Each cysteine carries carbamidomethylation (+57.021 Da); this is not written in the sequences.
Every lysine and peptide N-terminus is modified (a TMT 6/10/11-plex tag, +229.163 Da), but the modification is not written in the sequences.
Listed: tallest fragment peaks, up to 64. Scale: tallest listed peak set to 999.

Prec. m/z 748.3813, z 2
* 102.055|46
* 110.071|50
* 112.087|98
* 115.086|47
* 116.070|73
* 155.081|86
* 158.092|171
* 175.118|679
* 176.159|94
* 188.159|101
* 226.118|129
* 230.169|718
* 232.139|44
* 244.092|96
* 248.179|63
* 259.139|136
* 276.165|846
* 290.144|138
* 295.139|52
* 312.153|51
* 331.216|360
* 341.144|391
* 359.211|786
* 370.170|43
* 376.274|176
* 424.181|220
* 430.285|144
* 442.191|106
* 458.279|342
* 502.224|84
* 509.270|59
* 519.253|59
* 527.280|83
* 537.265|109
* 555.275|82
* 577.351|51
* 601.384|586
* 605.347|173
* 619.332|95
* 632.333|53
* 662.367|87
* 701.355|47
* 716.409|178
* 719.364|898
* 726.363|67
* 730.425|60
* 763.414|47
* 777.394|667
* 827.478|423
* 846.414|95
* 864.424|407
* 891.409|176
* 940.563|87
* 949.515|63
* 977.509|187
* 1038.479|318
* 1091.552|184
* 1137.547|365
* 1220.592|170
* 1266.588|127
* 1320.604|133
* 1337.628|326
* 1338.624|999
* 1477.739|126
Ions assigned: y1 +R = 175.118 | y2 +T = 276.165 | y4 +NE = 519.253 | y5 +L = 632.333 | y6 +S = 719.364 | y8 +GD = 891.409 | y9 +F = 1038.479 | y10 +V = 1137.547 | b1 +E = 359.211 | b2 +V = 458.279 | b3 +F = 605.347 | b4 +G = 662.367 | b5 +D = 777.394 | b6 +S = 864.424 | b7 +L = 977.509 | b8 +N = 1091.552 | b9 +E = 1220.592 | y1-NH3 = 158.092 | y2-NH3 = 259.139 | y4-NH3 = 502.224 | y6-H2O = 701.355 | b6-H2O = 846.414 | a1 = 331.216 | a2 = 430.285 | a3 = 577.351 | a7 = 949.515 | int. NE = 244.092 | immonium E = 102.055 | immonium R-NH3 = 112.087 | cleaved tag = 230.169
Proposed peptide: EVFGDSLNETR
Chance of being right: 99%
Theoretical neutral mass: 1494.7517 Da | Cleavages seen: 10 of 10 | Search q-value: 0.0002 | Source protein: BTB domain-containing protein (NEMVEDRAFT_v1g172541, A7SNM1) | Protein positions: 164-174 | Protein's organism: Nematostella vectensis | Observed mass: 1494.748 Da

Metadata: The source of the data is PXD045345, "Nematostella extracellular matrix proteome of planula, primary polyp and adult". Organism: Nematostella vectensis. The sample: material: decellularized mesoglea (extracellular matrix). Digest: trypsin. Tandem mass spectra were obtained on Q Exactive.